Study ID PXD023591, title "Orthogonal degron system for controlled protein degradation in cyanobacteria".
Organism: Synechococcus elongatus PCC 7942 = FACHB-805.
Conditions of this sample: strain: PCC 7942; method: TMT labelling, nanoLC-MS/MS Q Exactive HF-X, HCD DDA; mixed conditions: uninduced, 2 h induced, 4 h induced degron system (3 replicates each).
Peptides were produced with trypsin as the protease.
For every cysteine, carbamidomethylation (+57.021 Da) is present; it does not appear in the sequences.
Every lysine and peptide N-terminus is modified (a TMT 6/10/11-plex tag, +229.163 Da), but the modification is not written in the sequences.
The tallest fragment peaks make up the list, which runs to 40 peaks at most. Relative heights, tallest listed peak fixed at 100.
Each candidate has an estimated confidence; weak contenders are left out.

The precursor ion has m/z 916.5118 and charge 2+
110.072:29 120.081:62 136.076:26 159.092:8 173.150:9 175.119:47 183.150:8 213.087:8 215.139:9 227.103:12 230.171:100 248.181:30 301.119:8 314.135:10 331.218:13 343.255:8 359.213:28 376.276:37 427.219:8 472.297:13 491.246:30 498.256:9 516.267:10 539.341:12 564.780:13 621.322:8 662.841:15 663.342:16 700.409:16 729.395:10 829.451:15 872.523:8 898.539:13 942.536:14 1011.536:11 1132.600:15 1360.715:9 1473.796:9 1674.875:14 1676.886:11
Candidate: EILDEIFATVRPEA [strong]
PTMs: only the fixed ones; Elemental formula: C80[13C]4H135N18[15N]O26; Monoisotopic mass: 1830.9930 Da; Precursor error: +8.7 ppm; Explained intensity: 40%; Bonds covered: 5 of 13; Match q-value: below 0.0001; Neutral mass: 1831.009 Da
Annotated peaks:
110.072 29 n/a
120.081 62 imm. F
136.076 26 n/a
159.092 8 n/a
173.150 9 n/a
175.119 47 n/a
183.150 8 n/a
213.087 8 n/a
215.139 9 n/a
227.103 12 n/a
230.171 100 intact tag
248.181 30 n/a
301.119 8 n/a
314.135 10 n/a
331.218 13 a1
343.255 8 n/a
359.213 28 b1
376.276 37 n/a
427.219 8 n/a
472.297 13 b2
491.246 30 n/a
498.256 9 n/a
516.267 10 n/a
539.341 12 n/a
564.780 13 n/a
621.322 8 n/a
662.841 15 n/a
663.342 16 n/a
700.409 16 b4
729.395 10 n/a
829.451 15 b5
872.523 8 n/a
898.539 13 n/a
942.536 14 b6
1011.536 11 n/a
1132.600 15 y10
1360.715 9 y12
1473.796 9 y13
1674.875 14 n/a
1676.886 11 n/a